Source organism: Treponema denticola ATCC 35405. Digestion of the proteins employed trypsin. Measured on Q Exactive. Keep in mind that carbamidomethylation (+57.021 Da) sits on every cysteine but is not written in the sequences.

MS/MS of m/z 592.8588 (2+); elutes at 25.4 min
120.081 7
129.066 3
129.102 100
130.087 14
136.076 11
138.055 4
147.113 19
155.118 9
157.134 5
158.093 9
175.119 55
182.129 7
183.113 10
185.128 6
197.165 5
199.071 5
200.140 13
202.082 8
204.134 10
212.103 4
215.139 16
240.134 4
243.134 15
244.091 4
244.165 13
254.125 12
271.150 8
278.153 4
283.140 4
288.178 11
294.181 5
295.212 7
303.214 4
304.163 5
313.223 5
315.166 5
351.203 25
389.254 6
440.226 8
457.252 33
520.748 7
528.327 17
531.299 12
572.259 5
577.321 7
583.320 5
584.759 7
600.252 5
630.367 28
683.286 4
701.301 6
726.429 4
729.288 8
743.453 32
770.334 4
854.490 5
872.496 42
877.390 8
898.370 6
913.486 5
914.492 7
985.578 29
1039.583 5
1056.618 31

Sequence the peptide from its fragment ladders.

For the precursor at m/z 592.8588 in charge state 2+, the neutral mass is 1183.703 Da.

Beginning at water plus a proton (19.018), read the y ions from the C-terminus:
y1 175.119: +156.101 = R
y2 303.214: +128.095 = K
y4 531.299: +228.085 = a gap that fits M + P, or N + N (order open)
y5 630.367: +99.068 = V
y6 743.453: +113.086 = L/I
y7 872.496: +129.043 = E
y8 985.578: +113.082 = L/I
y9 1056.618: +71.040 = A
Gap from the last y ion to MH+: 128.09 = K

b series read N-terminus first; origin at a proton (1.007):
b2 200.140: +199.133 = a gap that fits A + K (order open)
b3 313.223: +113.083 = L/I

Combined: KALELV<gap 228.085>KR. These steps give only the mass of each gap. L = Leu or Ile.

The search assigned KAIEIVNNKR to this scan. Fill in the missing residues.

NN accounts for the 228.085 gap (calc. 228.086).
Total: 1183.704 Da calculated, 1183.703 Da from the precursor.

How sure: very strong
Peak identities: 175.119 (y1); 303.214 (y2); 531.299 (y4); 630.367 (y5); 743.453 (y6); 872.496 (y7); 985.578 (y8); 1056.618 (y9); 200.140 (b2); 313.223 (b3); 158.093 (y1-NH3); 726.429 (y6-NH3); 854.490 (y7-H2O); 1039.583 (y9-NH3); 182.129 (b2-H2O); 183.113 (b2-NH3); 295.212 (b3-H2O)